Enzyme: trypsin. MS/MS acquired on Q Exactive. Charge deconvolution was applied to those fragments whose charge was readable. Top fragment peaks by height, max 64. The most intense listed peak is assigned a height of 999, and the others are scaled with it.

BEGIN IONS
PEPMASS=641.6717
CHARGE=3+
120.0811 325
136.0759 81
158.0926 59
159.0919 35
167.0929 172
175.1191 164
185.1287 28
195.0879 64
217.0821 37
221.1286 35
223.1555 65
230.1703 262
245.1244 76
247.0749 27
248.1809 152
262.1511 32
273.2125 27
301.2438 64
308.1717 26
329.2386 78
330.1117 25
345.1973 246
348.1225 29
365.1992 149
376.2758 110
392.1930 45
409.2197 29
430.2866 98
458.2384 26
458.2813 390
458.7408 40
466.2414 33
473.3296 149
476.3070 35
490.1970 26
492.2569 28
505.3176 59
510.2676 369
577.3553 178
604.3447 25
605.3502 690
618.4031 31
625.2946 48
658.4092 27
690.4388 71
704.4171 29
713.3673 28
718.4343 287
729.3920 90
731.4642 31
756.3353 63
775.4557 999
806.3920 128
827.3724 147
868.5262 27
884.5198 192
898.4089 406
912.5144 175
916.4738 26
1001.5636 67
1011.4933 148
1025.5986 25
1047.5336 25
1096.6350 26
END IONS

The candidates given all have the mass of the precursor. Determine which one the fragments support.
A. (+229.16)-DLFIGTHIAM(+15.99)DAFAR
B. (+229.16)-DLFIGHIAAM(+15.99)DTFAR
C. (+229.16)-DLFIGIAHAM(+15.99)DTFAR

(+229.16)-DLFIGHIAAM(+15.99)DTFAR, labeled B. The b and y ion matches total 6 for A, 13 for B and 9 for C.

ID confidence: near certain
Fragment assignments: 120.0811 [Imm-F], 158.0926 [y1-NH3], 167.0929 [int. GH-CO], 175.1191 [y1], 185.1287 [int. IA], 195.0879 [int. GH], 217.0821 [int. DT], 230.1703 [cleaved tag], 308.1717 [int. IGH], 345.1973 [b1], 430.2866 [a2], 458.2813 [b2], 577.3553 [a3], 605.3502 [b3], 690.4388 [a4], 718.4343 [b4], 756.3353 [y6], 775.4557 [b5], 827.3724 [y7], 884.5198 [a6], 898.4089 [y8], 912.5144 [b6], 1011.4933 [y9], 1025.5986 [b7], 1096.6350 [b8]